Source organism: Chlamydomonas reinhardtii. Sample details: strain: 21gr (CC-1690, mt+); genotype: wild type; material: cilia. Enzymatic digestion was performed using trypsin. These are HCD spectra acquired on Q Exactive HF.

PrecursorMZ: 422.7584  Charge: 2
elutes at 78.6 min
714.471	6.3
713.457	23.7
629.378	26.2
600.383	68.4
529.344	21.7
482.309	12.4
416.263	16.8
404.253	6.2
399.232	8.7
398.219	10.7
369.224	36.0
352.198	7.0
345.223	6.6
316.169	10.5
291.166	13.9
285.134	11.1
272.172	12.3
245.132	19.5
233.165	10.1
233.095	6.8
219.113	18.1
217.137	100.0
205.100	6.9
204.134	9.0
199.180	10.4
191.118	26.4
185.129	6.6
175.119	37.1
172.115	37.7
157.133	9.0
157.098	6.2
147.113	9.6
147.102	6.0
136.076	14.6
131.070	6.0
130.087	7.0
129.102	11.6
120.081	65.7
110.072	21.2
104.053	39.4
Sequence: MLALAGIR
ID confidence: 0.99
Runners-up: n/a
Molecular formula: C37H69N11O9S
Theoretical neutral mass: 843.5000 Da
Error: +2.6 ppm
Share of listed intensity explained: 44%
Bond coverage: 5 of 7
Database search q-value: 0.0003
Observed mass: 843.502 Da
Peak assignments: imm. M (104.053), LA-CO internal (157.133), y(1) (175.119), LA internal (185.129), a(2) (217.137), b(2) (245.132), b(3) (316.169), y(3) (345.223), y(4)-NH3 (399.232), y(4) (416.263), y(5) (529.344), y(6) (600.383)